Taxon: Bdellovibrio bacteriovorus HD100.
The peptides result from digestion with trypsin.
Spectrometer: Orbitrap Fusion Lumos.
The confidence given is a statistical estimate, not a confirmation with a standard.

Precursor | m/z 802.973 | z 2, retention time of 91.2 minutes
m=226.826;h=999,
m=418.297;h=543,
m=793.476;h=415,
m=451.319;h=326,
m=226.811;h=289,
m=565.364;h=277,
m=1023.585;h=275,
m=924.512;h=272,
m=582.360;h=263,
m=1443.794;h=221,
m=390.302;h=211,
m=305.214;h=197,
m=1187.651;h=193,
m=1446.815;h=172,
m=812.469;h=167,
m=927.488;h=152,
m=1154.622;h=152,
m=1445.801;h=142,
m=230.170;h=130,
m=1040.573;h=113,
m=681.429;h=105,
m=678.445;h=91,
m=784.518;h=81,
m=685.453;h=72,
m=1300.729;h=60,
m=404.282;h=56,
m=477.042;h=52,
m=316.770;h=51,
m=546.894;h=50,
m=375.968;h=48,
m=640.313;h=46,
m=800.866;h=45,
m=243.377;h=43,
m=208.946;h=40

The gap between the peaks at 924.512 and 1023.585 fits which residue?
The gap equals 99.073 and corresponds to valine (V), which has a residue mass of 99.068.

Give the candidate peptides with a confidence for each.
{"[+304.2071]-IFLDMVMK[+304.2071]": "99%"}

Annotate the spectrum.
305.214: tag ion | 390.302: a(1) | 418.297: b(1) | 451.319: y(1) | 565.364: b(2) | 582.360: y(2) | 678.445: b(3) | 681.429: y(3) | 793.476: b(4) | 812.469: y(4) | 924.512: b(5) | 927.488: y(5) | 1023.585: b(6) | 1040.573: y(6) | 1154.622: b(7) | 1187.651: y(7)

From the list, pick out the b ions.
b1, b2, b3, b4, b5, b6 and b7.

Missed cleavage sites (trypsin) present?
No site was missed.